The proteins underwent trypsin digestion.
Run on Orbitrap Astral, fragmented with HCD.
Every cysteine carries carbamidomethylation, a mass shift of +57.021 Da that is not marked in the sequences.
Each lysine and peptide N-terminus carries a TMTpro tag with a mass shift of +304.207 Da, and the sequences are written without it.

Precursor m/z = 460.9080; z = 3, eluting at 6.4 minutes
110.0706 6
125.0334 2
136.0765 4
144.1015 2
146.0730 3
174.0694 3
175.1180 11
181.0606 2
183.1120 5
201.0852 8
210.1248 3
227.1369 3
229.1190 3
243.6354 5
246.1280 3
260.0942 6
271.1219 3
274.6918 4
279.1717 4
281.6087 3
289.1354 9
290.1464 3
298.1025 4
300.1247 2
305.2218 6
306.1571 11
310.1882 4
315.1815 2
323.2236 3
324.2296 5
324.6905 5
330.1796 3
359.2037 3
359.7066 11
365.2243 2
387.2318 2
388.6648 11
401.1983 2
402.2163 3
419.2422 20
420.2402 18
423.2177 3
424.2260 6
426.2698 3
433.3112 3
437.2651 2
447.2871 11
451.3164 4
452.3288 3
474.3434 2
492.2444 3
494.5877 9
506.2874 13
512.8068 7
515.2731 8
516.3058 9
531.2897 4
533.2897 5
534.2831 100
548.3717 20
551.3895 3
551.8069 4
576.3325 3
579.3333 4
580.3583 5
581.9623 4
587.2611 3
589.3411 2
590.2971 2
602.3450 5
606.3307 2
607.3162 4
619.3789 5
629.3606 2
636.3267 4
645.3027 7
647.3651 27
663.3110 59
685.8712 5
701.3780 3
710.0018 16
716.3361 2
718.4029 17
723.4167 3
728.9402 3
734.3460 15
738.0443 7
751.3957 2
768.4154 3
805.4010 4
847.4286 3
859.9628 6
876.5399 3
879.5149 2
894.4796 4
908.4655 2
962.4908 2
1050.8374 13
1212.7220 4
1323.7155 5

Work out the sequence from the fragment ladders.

The neutral mass calculated from the precursor m/z 460.9080 and charge 3+ is 1379.702 Da.

y ions: C-terminus first, starting mass water plus a proton (19.018):
y1 175.1180: +156.1002 = R
y2 306.1571: +131.0391 = M
y3 419.2422: +113.0851 = L/I
y5 663.3110: +244.0688 = a gap that may be D + E, or M(+15.99) + P (this step gives no order)
y6 734.3460: +71.0350 = A
y7 847.4286: +113.0826 = L/I
What remains between the final y ion and the whole peptide (MH+)? 533.28 = a gap that may be D + N, after taking off the terminal +304.21 (this step gives no order)

Reading from the N-terminal end, the b series starts at a proton (1.007):
b1 420.2402: +419.2329 = D with the terminal +304.21
b2 534.2831: +114.0429 = N
b3 647.3651: +113.0820 = L/I
b4 718.4029: +71.0378 = A

Reading, N- to C-terminus: DNLA[244.0688]LMR (unresolved stretches are given as masses). L is written for L/I.

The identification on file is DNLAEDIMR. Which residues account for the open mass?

244.0688 = ED (calculated 244.070)
Its calculated mass is 1379.704 Da, and the precursor gives 1379.702.

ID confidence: confident, 99%
Explained peaks: 175.1180 [y1], 201.0852 [int. AE], 210.1248 [y3 2+], 229.1190 [int. DI], 289.1354 [y2-NH3], 306.1571 [y2], 402.2163 [y3-NH3], 419.2422 [y3], 420.2402 [b1], 424.2260 [y7 2+], 506.2874 [a2], 534.2831 [b2], 619.3789 [a3], 629.3606 [b3-H2O], 645.3027 [y5-H2O], 647.3651 [b3], 663.3110 [y5], 701.3780 [b4-NH3], 716.3361 [y6-H2O], 718.4029 [b4], 734.3460 [y6], 847.4286 [y7]